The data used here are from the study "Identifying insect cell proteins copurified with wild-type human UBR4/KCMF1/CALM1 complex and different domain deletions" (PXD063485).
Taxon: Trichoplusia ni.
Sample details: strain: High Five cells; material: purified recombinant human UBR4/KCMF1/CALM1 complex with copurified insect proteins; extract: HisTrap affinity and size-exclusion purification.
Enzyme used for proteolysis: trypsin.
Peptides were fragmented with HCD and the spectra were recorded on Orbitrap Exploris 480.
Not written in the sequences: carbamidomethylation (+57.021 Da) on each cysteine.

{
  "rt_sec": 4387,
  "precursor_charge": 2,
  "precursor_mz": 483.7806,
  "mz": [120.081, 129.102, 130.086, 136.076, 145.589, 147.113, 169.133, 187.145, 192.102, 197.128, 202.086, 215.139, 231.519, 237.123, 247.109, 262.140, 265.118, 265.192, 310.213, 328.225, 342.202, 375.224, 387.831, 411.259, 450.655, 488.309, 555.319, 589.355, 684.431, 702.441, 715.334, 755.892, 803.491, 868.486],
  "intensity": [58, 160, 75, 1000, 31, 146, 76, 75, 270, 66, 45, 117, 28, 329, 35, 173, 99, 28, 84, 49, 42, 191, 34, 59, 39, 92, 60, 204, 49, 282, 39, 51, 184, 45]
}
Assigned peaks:
147.113 y1
262.140 y2
375.224 y3
488.309 y4
589.355 y5
702.441 y6
803.491 y7
265.118 b2
129.102 y1-H2O
130.086 y1-NH3
684.431 y6-H2O
247.109 b2-H2O
237.123 a2
187.145 internal TL-CO
197.128 internal TL-H2O
215.139 internal TL
310.213 internal LTL-H2O
328.225 internal LTL
342.202 internal LLD
136.076 immonium Y
Ranked matches: {"YTLTLLDK": 0.99}
PTMs: none
Theoretical neutral mass: 965.5433 Da
Mass error: +3.4 ppm
Explained intensity: 80%
From protein: NFX1-type zinc finger-containing protein 1-like (LOC113498514, A0A7E5W1E6)
Residues: 1844-1851
Observed mass: 965.547 Da
Stretches of unproven order: none